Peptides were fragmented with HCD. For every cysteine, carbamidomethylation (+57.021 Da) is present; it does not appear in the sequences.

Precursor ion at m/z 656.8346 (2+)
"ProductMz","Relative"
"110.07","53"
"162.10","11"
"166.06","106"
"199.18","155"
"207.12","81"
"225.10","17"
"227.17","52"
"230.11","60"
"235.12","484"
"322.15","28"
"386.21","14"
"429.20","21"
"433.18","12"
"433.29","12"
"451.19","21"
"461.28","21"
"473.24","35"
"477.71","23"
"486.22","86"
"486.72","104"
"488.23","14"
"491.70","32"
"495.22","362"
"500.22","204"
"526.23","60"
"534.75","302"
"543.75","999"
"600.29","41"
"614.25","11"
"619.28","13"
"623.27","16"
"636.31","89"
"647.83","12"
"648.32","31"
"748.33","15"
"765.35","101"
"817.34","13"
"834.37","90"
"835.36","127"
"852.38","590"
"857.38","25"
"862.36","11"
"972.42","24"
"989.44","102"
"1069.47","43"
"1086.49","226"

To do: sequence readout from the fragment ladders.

The precursor, m/z 656.8346 with charge state 2+, has neutral mass 1311.655 Da.

From a start of water plus a proton (19.018), the y ions read from the C-terminal end:
y2 230.11: +211.09 = maybe N + P; order not shown
y3 386.21: +156.10 = R
y4 473.24: +87.03 = S
y5 636.31: +163.07 = Y
y6 765.35: +129.04 = E
y7 852.38: +87.03 = S
y8 989.44: +137.06 = H
y9 1086.49: +97.05 = P
From the last y ion up to MH+: 226.17 = a mass that would fit L/I + L/I

b ions in order from the N-terminus, measured from a proton (1.007):
b2 227.17: +226.16 = a mass that would fit L/I + L/I
b4 461.28: +234.11 = maybe A + Y, or F + S, or H + P; order not shown

These singly charged ions give only part of the sequence: [226.16 Da]PHSEYSR[211.09 Da].

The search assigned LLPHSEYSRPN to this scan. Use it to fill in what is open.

LL accounts for the 226.16 gap (calc. 226.168).
PN accounts for the 211.09 gap (calc. 211.096).
The peptide's calculated mass is 1311.657 Da.

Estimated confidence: almost certain
Assigned peaks:
* 110.07 = H immonium
* 199.18 = a2
* 207.12 = int PH-CO
* 225.10 = int HS
* 227.17 = b2
* 230.11 = y2
* 235.12 = int PH
* 322.15 = int PHS
* 386.21 = y3
* 433.29 = a4
* 451.19 = int PHSE
* 461.28 = b4
* 473.24 = y4
* 486.22 = y8-H2O 2+
* 486.72 = y8-H2O 2+ M+1
* 495.22 = y8 2+
* 534.75 = y9-H2O 2+
* 543.75 = y9 2+
* 600.29 = y10 2+
* 614.25 = int PHSEY
* 619.28 = y5-NH3
* 636.31 = y5
* 647.83 = prec-H2O 2+
* 648.32 = prec-NH3 2+
* 748.33 = y6-NH3
* 765.35 = y6
* 834.37 = y7-H2O
* 835.36 = y7-NH3
* 852.38 = y7
* 972.42 = y8-NH3
* 989.44 = y8
* 1069.47 = y9-NH3
* 1086.49 = y9